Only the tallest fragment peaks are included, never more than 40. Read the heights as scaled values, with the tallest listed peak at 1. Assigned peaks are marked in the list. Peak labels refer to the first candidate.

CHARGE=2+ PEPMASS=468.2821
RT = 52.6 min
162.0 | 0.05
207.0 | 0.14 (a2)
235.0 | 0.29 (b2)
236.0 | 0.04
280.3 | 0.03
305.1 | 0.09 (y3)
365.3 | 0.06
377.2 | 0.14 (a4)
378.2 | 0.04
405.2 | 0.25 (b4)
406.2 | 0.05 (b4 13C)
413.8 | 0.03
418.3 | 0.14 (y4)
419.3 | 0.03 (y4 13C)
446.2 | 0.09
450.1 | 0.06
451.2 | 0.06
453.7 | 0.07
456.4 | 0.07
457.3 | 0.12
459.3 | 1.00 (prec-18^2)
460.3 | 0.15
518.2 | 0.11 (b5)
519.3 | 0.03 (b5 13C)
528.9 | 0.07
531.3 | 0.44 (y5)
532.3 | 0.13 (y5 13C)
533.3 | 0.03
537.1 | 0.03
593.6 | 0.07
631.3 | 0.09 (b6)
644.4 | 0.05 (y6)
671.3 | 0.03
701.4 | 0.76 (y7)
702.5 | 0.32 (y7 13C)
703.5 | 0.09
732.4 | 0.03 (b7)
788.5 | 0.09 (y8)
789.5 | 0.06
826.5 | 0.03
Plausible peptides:
- FSGIILTGK (prob. 0.99)
Formula: C44H74N10O12; Precursor error: +0.9 ppm; Bond coverage: 7 of 8; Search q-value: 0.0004; Measured neutral mass: 934.550 Da; Order taken from the database: G8-K9

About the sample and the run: Species listed for the study: Streptococcus agalactiae FSL S3-026 and Streptococcus dysgalactiae subsp. equisimilis SK1249. Enzyme: trypsin. The fragment scans are low resolution (about ±0.5 m/z).